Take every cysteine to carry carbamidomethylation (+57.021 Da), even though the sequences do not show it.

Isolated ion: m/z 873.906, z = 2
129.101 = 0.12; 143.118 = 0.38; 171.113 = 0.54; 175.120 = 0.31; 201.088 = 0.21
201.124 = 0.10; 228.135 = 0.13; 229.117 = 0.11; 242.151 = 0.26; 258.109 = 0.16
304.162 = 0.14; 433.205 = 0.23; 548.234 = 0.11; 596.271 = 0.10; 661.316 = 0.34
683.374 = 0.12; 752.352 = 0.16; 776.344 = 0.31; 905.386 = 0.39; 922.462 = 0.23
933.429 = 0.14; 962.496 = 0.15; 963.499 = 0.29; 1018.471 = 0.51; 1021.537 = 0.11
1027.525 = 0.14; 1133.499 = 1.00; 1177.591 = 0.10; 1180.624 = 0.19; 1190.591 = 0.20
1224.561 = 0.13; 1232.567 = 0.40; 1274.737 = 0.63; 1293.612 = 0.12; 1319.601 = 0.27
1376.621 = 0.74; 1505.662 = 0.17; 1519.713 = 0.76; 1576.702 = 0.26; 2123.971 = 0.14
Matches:
1. AVAEGSVDLEDLDEER [99%]
Formula: C71H115N19O32
Monoisotopic mass: 1745.7956 Da
Matched intensity: 64%
Bond coverage: 14 of 15
From protein: Aminoglycoside 3'-phosphotransferase (neo1, A0ABY3YWH0)
Residues: 36-51
Residues whose order the peaks leave open: A1-V2
Fragment ions:
1133.499,y9
1376.621,y12
171.113,b2
1018.471,y8
1232.567,y10
905.386,y7
143.118,a2
661.316,y5
175.120,y1
776.344,y6
1319.601,y11
1576.702,y14
242.151,b3
433.205,y3
201.088,int. AE
1505.662,y13
258.109,int. AEG
304.162,y2
229.117,int. DL
548.234,y4
201.124,int. DL-CO

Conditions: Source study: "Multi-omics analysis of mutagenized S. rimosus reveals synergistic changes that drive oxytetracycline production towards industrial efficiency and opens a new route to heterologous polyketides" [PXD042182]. This sample is of Streptomyces rimosus subsp. rimosus origin. Experimental condition: material: cells. Digested with trypsin. Data acquired on Q Exactive HF. The peak lists were processed by MaxQuant, which moves fragments of known charge to their 1+ m/z.